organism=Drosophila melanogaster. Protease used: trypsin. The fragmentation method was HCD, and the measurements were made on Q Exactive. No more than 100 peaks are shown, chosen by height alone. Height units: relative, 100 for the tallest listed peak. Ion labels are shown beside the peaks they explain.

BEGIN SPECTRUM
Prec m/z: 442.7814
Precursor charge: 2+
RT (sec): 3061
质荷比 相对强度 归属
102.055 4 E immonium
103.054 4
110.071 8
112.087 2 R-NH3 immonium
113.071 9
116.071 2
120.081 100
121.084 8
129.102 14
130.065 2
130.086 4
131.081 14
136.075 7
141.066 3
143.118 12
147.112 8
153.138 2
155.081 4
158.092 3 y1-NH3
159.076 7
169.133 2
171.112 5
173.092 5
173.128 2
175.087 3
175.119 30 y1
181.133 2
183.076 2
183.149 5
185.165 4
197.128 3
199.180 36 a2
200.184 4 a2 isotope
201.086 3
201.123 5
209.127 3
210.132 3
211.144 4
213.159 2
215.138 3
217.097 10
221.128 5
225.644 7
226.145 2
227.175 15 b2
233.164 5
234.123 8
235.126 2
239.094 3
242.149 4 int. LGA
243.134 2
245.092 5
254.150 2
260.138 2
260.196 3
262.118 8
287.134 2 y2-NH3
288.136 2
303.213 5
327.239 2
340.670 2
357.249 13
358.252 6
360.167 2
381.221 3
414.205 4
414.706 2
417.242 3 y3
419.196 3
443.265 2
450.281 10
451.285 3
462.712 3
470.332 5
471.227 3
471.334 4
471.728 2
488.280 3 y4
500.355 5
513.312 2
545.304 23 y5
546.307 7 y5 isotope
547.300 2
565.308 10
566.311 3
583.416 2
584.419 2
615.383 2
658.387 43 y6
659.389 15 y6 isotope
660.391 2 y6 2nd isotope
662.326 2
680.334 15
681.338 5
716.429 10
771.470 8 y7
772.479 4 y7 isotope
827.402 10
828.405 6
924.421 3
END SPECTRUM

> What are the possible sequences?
{"ILLGAIER": 0.99}